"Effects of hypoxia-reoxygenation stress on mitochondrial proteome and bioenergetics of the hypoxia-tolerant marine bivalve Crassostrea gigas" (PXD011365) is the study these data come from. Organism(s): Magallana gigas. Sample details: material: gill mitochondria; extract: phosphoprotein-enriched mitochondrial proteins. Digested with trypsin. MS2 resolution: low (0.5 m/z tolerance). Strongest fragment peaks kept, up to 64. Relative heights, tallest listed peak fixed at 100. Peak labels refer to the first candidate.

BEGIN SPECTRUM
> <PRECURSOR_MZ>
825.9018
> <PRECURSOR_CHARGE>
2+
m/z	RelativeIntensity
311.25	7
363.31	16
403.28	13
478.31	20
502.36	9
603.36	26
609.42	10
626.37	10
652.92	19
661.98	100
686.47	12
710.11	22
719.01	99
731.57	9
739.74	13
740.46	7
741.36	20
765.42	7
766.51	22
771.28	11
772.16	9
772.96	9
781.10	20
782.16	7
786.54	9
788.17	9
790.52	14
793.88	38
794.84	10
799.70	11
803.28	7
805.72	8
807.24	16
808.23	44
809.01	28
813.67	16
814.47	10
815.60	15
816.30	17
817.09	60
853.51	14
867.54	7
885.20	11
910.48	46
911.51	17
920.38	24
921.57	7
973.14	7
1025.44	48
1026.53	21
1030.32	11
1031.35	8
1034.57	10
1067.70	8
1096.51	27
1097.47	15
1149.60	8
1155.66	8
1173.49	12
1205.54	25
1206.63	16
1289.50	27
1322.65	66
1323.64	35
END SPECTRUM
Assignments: {"y3": 403.28, "y4": 502.36, "y5": 603.36, "y6": 766.51, "y7": 853.51, "y8": 910.48, "y9": 1025.44, "y10": 1096.51, "y12": 1322.65, "y12++": 661.98, "y13++": 719.01, "b6": 626.37, "b7": 741.36, "b11": 1149.60, "b3-H2O": 311.25, "b9-H2O": 867.54, "p-H2O++": 817.09, "y8 isotope": 911.51, "y9 isotope": 1026.53, "y10 isotope": 1097.47, "y12 isotope": 1323.64}
Top hit: LTNPEADGSYTVEVR
Confidence: high, 99%
Theoretical neutral mass: 1649.7897 Da
Precursor mass error: -0.4 ppm
Matched intensity: 52%
Bonds covered: 10 of 14
Precursor neutral mass: 1649.789 Da
Stretches of unproven order: L1-T2, P4-E5, E13-R15